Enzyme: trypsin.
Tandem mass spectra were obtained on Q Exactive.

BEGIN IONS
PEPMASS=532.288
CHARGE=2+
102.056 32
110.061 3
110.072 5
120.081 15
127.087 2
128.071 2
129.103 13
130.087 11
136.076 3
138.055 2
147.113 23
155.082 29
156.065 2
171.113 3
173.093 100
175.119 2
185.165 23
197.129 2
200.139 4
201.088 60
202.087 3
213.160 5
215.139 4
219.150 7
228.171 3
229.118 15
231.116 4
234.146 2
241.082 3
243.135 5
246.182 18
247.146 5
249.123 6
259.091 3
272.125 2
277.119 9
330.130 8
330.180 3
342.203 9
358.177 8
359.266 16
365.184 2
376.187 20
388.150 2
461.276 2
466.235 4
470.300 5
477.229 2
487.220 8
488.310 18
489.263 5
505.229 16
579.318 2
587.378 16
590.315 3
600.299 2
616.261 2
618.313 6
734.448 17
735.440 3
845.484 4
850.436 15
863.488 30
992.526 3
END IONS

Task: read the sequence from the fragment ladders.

Precursor record: m/z 532.288 | charge 2+ | neutral mass 1062.561 Da.

Stepping through the y ions from the C-terminus, beginning from water plus a proton (19.018):
y1 147.113: +128.095 = K
y2 246.182: +99.069 = V
y3 359.266: +113.084 = L/I
y4 488.310: +129.044 = E
y5 587.378: +99.068 = V
y6 734.448: +147.070 = F
y7 863.488: +129.040 = E
y8 992.526: +129.038 = E
From: last y ion; to: whole peptide (MH+); difference: 71.04 = A

The b ladder begins at 1.007 (a proton) and is read from the N-terminus:
b2 201.088: +200.081 = a gap that could be A + E, or C + P
b3 330.130: +129.042 = E

Peptide: AEEFVEIVK | calculated mass: 1062.560 Da. The ladders do not distinguish L from I.

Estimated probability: 99%
Fragment assignments: 102.056: Imm-E | 120.081: Imm-F | 129.103: y1-H2O | 130.087: y1-NH3 | 147.113: y1 | 173.093: a2 | 185.165: IV-CO internal | 201.088: b2 | 213.160: IV internal | 215.139: EI-CO internal | 219.150: FV-CO internal | 228.171: y2-H2O | 229.118: VE internal | 241.082: EE-H2O internal | 243.135: EI internal | 246.182: y2 | 247.146: FV internal | 249.123: EF-CO internal | 259.091: EE internal | 277.119: EF internal | 330.130: b3 | 342.203: VEI internal | 358.177: EFV-H2O internal | 359.266: y3 | 376.187: EFV internal | 470.300: y4-H2O | 488.310: y4 | 505.229: EEFV internal | 587.378: y5 | 734.448: y6 | 845.484: y7-H2O | 863.488: y7 | 992.526: y8